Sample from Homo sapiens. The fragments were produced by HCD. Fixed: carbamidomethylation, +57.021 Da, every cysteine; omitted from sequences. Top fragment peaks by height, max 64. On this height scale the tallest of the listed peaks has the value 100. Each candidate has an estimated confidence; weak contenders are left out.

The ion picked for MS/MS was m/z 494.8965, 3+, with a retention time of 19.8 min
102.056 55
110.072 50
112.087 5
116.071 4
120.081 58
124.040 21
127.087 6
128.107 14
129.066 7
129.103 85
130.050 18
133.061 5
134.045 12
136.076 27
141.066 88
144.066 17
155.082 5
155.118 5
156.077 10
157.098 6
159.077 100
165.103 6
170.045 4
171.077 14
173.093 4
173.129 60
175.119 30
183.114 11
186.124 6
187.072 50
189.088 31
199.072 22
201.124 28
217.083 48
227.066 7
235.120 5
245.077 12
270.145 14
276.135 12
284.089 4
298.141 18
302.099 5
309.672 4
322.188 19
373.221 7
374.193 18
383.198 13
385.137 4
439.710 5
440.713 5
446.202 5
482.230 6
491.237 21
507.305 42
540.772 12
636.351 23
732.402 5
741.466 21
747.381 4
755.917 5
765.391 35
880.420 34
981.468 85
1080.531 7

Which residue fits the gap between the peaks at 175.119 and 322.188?
Taking the difference yields 147.069, in agreement with phenylalanine (F), residue mass 147.068.

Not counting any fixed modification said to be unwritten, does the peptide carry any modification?
No, none.

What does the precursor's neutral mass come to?
Taking the proton mass 1.00728 off the m/z and then multiplying by 3 gives 1481.668 Da.

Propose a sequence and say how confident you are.
GEDTVTDEEGKFR (confident, 99%)

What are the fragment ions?
175.119 -> y1 +R, 322.188 -> y2 +F, 507.305 -> y4 +GK, 636.351 -> y5 +E, 765.391 -> y6 +E, 383.198 -> y6 2+, 880.420 -> y7 +D, 440.713 -> y7 2+, 981.468 -> y8 +T, 491.237 -> y8 2+, 1080.531 -> y9 +V, 540.772 -> y9 2+, 187.072 -> b2 +GE, 302.099 -> b3 +D, 309.672 -> y5-H2O 2+, 747.381 -> y6-H2O, 374.193 -> y6-H2O 2+, 482.230 -> y8-H2O 2+, 284.089 -> b3-H2O, 385.137 -> b4-H2O, 159.077 -> a2, 173.129 -> int(TV-CO), 183.114 -> int(TV-H2O), 186.124 -> int(GK), 189.088 -> int(DT-CO), 199.072 -> int(DT-H2O), 201.124 -> int(TV), 217.083 -> int(DT), 227.066 -> int(ED-H2O), 245.077 -> int(ED), 102.056 -> Imm-E, 112.087 -> Imm-R-NH3, 120.081 -> Imm-F

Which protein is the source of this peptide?
BOS complex subunit NOMO1 (NOMO1, Q15155), residues 992 to 1004; it is shared, with other genes numbering 2.

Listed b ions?
b2 and b3.